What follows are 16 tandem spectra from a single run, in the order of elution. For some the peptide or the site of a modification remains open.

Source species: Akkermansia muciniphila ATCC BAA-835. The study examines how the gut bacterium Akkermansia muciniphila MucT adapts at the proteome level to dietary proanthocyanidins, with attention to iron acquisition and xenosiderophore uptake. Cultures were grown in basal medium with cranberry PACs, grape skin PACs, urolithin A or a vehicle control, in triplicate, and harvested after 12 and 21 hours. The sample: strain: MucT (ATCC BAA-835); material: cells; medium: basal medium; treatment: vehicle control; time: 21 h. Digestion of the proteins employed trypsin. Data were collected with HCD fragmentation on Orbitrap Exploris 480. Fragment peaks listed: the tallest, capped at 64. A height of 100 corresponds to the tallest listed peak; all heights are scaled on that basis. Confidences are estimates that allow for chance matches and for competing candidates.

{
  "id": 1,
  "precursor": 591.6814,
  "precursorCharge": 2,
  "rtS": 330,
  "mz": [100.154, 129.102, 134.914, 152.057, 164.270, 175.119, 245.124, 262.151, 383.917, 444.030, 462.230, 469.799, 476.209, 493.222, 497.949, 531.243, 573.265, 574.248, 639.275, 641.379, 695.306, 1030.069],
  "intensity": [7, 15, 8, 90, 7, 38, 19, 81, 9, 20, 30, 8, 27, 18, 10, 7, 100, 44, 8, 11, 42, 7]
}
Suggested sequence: none found
Measured neutral mass: 1181.348 Da

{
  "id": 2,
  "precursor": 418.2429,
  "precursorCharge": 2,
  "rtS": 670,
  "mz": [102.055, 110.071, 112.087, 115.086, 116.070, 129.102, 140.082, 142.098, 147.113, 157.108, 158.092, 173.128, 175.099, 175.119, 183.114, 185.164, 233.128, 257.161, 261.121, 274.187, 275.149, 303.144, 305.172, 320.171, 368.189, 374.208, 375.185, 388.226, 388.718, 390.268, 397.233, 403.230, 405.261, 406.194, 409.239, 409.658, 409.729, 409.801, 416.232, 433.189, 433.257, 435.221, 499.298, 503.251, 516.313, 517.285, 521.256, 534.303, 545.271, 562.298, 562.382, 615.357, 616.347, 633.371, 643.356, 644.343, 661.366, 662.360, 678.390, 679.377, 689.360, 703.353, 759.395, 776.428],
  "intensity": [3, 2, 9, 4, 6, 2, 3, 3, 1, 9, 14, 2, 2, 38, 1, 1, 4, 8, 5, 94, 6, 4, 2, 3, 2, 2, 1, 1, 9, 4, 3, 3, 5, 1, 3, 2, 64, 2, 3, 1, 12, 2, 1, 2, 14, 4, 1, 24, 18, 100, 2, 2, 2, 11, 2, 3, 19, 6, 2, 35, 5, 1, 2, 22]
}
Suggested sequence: none found
Measured neutral mass: 834.471 Da

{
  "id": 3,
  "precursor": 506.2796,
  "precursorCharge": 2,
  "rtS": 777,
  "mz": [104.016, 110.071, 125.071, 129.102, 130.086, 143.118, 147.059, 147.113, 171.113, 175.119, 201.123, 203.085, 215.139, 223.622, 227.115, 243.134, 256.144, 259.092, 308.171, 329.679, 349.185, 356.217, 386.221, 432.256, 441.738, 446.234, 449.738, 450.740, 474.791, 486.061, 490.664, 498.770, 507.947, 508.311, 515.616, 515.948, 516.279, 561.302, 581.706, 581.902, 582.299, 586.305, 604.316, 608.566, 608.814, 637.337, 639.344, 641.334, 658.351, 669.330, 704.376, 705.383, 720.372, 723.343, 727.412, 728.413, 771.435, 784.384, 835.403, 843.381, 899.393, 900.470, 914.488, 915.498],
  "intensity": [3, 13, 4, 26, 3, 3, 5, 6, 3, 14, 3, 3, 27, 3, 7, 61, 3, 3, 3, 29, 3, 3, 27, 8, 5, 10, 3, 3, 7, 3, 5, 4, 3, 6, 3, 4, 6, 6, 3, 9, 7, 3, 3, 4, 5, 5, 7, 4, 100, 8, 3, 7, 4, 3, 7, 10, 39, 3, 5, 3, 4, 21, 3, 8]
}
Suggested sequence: no confident match
Measured neutral mass: 1010.545 Da

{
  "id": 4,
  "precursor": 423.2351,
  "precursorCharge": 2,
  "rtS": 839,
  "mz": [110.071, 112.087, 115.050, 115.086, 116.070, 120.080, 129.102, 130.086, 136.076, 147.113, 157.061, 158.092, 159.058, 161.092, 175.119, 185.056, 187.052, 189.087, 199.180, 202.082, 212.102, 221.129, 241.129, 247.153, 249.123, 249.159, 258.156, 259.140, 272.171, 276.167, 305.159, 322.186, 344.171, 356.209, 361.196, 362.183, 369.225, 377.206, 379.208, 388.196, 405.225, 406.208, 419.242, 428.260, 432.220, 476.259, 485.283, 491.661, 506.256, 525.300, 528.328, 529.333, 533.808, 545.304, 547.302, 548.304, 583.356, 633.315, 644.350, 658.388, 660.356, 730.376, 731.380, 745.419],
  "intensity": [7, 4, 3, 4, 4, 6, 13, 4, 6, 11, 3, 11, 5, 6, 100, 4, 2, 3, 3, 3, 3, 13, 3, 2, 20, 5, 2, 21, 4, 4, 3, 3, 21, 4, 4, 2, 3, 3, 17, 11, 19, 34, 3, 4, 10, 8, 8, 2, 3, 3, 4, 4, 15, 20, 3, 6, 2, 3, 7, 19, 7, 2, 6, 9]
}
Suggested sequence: AK(ac)GAGPFR [low, 60%] or (ac)-AKGAGPFR [very low, 15%] or another sequence or form [very low, 25%]
Positional isomers that this scan does not fully resolve.
Measured neutral mass: 844.456 Da
Fragment ions for the leading candidate:
imm R-NH3: 112.087
imm F: 120.080
y1-NH3: 158.092
y1: 175.119
y2-NH3: 305.159
y2: 322.186
y7-NH3^2+: 379.208
y3: 419.242
y4: 476.259
y5: 547.302

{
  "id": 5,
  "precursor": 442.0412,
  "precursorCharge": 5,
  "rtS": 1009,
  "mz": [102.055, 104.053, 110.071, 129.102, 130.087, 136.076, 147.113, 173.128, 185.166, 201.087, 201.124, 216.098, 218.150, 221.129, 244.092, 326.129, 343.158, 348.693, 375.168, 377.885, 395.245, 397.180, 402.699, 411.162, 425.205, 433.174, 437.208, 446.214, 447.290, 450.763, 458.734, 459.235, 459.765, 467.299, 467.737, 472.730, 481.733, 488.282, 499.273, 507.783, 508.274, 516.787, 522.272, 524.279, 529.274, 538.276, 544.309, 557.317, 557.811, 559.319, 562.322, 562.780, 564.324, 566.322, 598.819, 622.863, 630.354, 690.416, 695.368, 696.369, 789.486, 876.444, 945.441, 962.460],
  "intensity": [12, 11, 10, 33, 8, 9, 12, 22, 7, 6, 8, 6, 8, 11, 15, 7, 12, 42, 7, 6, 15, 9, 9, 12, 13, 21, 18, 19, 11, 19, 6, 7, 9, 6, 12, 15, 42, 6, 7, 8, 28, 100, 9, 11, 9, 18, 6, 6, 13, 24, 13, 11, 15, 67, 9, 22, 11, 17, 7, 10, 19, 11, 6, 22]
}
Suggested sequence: unknown
Measured neutral mass: 2205.170 Da

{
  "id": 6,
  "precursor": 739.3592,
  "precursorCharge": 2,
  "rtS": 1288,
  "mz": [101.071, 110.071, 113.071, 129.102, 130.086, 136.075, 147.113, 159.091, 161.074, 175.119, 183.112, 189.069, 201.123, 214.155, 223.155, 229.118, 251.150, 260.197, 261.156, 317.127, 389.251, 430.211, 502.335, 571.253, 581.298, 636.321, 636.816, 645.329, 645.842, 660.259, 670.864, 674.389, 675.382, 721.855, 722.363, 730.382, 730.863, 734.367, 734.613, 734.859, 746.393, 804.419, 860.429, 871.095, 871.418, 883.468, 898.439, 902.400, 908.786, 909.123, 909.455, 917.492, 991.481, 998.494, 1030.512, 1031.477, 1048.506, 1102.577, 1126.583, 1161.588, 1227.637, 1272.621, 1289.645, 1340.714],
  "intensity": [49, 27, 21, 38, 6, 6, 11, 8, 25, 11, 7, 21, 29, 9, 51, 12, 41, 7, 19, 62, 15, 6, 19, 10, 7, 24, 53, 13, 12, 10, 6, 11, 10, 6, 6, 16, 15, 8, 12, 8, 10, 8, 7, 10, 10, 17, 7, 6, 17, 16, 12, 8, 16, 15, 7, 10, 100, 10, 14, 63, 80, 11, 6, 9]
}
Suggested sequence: unidentified
Measured neutral mass: 1476.704 Da

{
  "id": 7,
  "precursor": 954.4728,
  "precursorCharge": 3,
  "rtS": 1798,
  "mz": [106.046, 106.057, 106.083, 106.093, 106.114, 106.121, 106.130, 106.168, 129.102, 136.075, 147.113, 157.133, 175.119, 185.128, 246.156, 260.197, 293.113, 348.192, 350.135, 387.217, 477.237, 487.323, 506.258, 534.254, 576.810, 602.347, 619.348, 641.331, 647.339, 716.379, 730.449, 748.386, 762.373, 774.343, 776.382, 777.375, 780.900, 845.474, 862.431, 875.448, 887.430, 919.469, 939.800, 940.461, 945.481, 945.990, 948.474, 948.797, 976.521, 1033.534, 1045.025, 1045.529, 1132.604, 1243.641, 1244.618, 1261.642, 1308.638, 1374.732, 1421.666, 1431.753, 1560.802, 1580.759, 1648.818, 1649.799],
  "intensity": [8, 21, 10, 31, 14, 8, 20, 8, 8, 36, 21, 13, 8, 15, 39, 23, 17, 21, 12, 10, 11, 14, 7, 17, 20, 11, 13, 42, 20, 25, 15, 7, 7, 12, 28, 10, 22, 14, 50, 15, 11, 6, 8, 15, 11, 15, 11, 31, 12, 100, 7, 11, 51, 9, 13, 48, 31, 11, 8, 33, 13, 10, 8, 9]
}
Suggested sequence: no peptide assigned
Measured neutral mass: 2860.397 Da

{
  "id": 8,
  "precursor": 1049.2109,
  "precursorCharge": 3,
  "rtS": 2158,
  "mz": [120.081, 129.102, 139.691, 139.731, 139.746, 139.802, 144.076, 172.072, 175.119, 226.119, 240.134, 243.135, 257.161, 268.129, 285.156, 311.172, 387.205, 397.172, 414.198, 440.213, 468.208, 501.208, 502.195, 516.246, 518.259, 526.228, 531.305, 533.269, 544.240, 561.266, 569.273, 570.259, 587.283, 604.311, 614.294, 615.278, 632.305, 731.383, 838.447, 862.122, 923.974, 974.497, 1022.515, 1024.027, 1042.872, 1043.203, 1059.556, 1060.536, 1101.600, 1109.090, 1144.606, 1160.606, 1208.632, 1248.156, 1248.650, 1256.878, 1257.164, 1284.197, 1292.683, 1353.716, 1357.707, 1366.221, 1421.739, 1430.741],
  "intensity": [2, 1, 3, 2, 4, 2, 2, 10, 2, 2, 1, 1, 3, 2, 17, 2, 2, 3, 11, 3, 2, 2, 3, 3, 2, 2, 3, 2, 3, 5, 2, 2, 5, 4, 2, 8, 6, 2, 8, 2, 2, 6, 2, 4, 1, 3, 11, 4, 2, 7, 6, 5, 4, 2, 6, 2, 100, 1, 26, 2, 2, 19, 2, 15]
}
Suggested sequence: unassigned
Measured neutral mass: 3144.611 Da

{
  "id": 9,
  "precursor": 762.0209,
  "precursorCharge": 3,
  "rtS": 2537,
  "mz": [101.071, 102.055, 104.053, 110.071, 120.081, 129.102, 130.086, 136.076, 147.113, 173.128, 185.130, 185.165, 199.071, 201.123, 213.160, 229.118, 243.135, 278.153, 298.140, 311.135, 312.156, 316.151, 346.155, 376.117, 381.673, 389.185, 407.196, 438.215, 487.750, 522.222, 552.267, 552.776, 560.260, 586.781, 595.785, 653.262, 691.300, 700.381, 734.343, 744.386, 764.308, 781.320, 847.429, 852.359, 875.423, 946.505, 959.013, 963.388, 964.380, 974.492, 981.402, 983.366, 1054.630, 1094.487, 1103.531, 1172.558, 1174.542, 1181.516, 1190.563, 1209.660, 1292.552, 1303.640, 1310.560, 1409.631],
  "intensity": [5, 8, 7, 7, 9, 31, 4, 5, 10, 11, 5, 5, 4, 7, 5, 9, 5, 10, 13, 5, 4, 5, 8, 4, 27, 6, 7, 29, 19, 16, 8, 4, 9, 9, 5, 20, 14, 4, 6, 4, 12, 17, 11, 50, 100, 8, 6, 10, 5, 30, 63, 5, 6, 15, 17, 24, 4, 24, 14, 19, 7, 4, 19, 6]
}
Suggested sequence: unassigned
Measured neutral mass: 2283.041 Da

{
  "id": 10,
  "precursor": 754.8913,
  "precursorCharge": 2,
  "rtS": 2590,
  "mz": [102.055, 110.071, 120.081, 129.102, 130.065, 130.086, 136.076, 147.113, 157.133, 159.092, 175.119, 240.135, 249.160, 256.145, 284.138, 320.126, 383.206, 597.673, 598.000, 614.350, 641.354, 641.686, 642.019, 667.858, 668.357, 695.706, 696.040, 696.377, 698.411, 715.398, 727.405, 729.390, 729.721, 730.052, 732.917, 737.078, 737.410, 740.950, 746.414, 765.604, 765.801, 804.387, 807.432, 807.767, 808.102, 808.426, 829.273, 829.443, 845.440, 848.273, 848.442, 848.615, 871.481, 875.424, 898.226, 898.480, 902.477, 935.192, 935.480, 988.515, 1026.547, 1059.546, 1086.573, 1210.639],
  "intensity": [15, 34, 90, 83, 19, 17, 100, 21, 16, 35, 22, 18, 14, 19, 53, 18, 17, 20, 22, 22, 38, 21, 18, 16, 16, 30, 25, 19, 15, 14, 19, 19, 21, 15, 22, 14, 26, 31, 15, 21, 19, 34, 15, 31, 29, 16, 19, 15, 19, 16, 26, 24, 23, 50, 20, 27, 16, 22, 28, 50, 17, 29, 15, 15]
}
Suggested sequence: no peptide assigned
Measured neutral mass: 1507.768 Da

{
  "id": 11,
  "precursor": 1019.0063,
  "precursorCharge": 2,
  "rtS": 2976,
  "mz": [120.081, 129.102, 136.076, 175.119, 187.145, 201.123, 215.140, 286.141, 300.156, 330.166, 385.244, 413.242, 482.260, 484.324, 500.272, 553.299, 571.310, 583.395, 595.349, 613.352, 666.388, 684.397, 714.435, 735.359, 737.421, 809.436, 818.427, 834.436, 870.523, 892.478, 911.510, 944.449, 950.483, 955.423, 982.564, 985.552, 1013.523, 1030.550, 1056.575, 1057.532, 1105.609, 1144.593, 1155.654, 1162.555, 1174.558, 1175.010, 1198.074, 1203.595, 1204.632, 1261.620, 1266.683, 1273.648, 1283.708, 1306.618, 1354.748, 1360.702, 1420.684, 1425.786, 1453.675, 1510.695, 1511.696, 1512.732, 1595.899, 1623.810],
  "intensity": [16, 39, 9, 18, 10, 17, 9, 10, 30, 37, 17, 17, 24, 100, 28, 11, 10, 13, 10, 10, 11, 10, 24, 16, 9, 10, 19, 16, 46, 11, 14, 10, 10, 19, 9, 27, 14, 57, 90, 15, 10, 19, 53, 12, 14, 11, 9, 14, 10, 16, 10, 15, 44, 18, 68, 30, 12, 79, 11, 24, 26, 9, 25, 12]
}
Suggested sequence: no confident match
Measured neutral mass: 2035.998 Da
Some peaks fit a peptide that may have been co-isolated: TIDIGIAAQVADGVMVPVLR, 2+, precursor 1019.57. Ions: y1 175.119, b2 215.140, b3 330.166, y4 484.324, b5 500.272, y5 583.395, b6 613.352, b7 684.397, y6 714.435, y8 870.523, y9 985.552, y11 1155.654, y12 1283.708, y13 1354.748, y14 1425.786, y16 1595.899

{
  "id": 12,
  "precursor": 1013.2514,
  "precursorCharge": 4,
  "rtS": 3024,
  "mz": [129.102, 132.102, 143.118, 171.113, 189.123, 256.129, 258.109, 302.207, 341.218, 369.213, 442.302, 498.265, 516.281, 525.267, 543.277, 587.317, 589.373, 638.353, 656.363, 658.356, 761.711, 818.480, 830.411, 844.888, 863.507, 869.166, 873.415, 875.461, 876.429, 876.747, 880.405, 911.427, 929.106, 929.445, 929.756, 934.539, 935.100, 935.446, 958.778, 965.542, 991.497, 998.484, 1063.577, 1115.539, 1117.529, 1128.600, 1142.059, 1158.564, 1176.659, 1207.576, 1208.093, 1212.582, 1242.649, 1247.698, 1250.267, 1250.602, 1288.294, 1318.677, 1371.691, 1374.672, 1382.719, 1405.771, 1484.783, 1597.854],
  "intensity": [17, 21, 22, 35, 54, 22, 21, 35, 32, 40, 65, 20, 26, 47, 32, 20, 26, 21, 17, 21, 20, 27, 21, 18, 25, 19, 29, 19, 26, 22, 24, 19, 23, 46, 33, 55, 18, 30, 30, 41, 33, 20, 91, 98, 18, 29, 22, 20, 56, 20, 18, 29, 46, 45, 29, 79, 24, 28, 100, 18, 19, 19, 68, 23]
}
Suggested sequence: unknown
Measured neutral mass: 4048.976 Da

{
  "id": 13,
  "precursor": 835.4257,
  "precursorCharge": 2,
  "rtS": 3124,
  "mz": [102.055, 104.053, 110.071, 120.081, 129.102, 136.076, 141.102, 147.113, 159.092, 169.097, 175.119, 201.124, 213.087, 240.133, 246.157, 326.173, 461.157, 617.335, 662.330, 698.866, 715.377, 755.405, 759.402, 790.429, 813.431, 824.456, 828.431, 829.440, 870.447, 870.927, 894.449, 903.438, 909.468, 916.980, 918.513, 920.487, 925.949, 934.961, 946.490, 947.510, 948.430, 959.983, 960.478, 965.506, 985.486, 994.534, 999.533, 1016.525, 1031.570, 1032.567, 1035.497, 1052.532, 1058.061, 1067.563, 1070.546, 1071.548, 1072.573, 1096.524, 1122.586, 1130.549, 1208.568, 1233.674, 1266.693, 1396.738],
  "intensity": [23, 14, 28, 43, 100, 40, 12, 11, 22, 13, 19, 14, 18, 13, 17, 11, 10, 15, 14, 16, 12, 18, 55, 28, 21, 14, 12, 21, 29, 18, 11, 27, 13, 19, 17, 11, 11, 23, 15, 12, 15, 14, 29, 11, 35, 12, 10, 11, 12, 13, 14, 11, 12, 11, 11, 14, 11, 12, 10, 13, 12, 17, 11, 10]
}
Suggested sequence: no confident match
Measured neutral mass: 1668.837 Da

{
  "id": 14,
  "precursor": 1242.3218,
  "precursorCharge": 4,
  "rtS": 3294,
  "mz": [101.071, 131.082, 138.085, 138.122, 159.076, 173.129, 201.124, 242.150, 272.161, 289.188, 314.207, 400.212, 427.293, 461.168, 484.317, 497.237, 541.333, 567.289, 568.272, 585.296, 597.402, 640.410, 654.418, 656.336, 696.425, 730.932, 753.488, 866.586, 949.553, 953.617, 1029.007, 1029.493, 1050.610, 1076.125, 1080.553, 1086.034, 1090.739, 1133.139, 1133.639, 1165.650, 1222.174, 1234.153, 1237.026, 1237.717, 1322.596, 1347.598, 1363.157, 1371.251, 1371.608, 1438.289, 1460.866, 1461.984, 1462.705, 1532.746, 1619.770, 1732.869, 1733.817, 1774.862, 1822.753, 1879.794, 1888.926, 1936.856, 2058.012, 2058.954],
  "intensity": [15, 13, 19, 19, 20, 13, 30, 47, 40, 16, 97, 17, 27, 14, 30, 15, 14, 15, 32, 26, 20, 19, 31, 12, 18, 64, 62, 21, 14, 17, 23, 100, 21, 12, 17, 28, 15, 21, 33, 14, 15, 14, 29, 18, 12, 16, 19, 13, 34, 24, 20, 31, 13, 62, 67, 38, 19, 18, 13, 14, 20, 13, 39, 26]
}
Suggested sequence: no confident match
Measured neutral mass: 4965.258 Da
Some peaks fit a peptide that may have been co-isolated: IVITGIGVISPLGNDLASTWEAMK, 2+, precursor 1243.18. Ions: b4 427.293, b5 484.317, b7 654.418, b8 753.488, y12 1322.596, y14 1532.746, y15 1619.770, y16 1732.869

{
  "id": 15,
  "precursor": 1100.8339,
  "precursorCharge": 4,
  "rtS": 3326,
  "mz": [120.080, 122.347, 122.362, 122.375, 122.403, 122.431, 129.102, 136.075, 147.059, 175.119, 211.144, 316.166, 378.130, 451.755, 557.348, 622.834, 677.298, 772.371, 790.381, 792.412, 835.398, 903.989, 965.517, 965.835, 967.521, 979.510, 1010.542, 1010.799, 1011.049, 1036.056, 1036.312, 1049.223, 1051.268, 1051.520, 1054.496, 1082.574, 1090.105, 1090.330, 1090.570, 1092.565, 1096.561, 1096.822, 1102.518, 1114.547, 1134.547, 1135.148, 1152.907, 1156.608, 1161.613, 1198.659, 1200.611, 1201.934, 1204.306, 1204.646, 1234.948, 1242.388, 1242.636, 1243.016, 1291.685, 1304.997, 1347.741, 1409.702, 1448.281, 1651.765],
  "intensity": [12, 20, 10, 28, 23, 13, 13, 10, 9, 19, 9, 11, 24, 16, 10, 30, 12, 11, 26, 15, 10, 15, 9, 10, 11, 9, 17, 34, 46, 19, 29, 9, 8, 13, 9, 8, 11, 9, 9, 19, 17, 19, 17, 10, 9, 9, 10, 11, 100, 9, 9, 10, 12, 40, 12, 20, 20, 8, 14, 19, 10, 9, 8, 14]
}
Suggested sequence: METPAFLKPIQSYPGEIVQFIERIPGVDVAGDRETVLER [low, 60%] or another sequence or form [low, 40%]
Measured neutral mass: 4399.306 Da
Fragment ions:
imm F: 120.080
imm Y: 136.075
y1: 175.119
internal PAF: 316.166
y7^2+: 451.755
internal PAFLK: 557.348
y11^2+: 622.834
b6: 677.298
b7-H2O: 772.371
b7: 790.381
y26^3+: 965.517
y36^4+: 1010.542
y36^4+ iso1: 1010.799
y36^4+ iso2: 1011.049
y31^3+: 1161.613
y32^3+: 1204.306
y32^3+ iso1: 1204.646

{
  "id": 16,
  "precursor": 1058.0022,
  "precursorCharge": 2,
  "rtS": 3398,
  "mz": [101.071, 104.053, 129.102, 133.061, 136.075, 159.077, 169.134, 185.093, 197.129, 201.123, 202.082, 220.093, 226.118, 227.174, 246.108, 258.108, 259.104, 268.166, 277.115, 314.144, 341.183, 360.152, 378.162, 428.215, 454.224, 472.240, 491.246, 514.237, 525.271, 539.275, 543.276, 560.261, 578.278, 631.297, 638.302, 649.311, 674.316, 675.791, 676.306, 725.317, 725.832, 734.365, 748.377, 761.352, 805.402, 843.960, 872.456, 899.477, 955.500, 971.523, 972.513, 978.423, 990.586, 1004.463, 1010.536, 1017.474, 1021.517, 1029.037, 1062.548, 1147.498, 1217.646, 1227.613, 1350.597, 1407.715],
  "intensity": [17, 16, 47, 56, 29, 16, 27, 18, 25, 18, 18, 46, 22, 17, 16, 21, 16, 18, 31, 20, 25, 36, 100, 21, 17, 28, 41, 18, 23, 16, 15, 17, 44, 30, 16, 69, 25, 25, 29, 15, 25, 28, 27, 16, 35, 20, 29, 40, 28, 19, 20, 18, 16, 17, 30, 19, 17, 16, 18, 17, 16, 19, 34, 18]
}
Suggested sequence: no confident match
Measured neutral mass: 2113.990 Da